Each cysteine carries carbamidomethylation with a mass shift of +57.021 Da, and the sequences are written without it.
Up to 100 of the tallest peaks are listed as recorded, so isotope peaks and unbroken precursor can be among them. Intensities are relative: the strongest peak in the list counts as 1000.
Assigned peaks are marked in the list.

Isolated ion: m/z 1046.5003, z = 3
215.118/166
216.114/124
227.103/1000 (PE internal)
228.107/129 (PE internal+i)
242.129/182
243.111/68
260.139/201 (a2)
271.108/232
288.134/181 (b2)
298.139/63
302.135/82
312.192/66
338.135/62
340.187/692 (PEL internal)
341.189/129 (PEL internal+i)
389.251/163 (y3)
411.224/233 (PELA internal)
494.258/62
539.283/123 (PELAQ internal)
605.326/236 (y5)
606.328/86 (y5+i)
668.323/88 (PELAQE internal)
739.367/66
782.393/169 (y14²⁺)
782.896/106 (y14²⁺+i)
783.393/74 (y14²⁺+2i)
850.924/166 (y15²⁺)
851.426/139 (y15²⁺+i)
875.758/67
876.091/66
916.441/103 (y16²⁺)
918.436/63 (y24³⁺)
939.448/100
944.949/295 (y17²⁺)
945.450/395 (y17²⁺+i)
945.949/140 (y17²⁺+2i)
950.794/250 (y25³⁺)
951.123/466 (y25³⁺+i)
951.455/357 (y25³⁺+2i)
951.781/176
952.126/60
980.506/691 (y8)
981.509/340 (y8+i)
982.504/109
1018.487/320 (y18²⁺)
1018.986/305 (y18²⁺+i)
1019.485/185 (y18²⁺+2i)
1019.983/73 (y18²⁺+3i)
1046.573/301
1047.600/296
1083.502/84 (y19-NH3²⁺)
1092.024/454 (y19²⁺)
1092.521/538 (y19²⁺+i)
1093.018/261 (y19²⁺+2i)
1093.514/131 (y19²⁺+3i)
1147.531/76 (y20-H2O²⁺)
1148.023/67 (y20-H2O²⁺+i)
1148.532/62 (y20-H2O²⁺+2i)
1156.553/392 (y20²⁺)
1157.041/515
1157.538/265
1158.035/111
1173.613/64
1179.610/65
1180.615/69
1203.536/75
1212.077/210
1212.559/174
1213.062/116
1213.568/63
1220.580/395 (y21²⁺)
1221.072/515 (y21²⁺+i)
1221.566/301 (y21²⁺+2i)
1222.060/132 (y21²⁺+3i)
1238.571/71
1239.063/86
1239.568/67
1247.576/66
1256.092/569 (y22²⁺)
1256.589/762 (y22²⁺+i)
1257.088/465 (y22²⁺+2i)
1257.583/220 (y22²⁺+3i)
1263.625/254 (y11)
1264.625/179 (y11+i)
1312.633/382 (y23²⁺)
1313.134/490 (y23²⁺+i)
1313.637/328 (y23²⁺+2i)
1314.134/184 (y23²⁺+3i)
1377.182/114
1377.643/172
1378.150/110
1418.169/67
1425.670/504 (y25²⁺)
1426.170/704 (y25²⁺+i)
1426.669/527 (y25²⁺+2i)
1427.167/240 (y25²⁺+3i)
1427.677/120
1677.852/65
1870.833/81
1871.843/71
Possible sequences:
  WTPELAQEFFGMHSGRPADFVESELTR: high
Formula: C141H205N37O43S
Calculated mass: 3136.4713 Da
Precursor error: +2.5 ppm
Protein match: DUF885 domain-containing protein (OGH68_04940, A0ABY6I1W2)
Position in protein: 476-502
Organism: Streptomyces peucetius
Residues the ladder does not order: W1-T2, S14-R16, P17-D19, F20-E22, S23-E24, L25-R27

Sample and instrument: The sample was prepared from Streptomyces peucetius subsp. caesius. The peptides result from digestion with trypsin. MS/MS on Q Exactive HF, fragmentation by HCD.